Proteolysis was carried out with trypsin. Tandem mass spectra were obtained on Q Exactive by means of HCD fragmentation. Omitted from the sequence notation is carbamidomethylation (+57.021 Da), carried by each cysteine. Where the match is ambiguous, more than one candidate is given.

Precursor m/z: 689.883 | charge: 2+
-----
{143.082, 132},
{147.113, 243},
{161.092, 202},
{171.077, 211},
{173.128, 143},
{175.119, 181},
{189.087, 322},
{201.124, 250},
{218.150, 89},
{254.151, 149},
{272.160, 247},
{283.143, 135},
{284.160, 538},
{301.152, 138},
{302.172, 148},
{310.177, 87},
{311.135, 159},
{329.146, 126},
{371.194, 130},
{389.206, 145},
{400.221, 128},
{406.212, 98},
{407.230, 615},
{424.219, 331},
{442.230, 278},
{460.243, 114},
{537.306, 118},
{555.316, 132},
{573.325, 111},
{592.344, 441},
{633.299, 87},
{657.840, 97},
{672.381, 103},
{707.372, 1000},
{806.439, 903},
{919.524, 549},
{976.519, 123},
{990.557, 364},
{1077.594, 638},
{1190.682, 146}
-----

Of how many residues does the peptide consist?
The peptide is 13 residues long.

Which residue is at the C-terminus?
It is lysine (K).

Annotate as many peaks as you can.
y1 +K: 147.11
y2 +Y: 310.18
y3 +P: 407.23
y5 +GK: 592.34
y6 +N(deam): 707.37
y7 +V: 806.44
y8 +L: 919.52
y9 +A: 990.56
y10 +S: 1077.59
y11 +L: 1190.68
b2 +ST: 189.09
b3 +L: 302.17
b4 +S: 389.21
b5 +A: 460.24
b6 +L: 573.33
b2-H2O: 171.08
b3-H2O: 284.16
b4-H2O: 371.19
b5-H2O: 442.23
b6-H2O: 555.32
a2: 161.09
internal LS-CO: 173.13
internal LS: 201.12
internal LSA-H2O: 254.15
internal LSA: 272.16
internal N(deam)GK: 301.15
internal VN(deam)GK: 400.22

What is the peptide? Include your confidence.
{"STLSALVN(deam)GKPYK": "high"}

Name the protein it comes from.
Acyl-CoA synthetase short-chain family member 3, mitochondrial (Acss3, A0A0G2K047), residues 649 to 661.

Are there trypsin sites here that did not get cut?
No, none.

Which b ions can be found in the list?
b2, b3, b4, b5 and b6.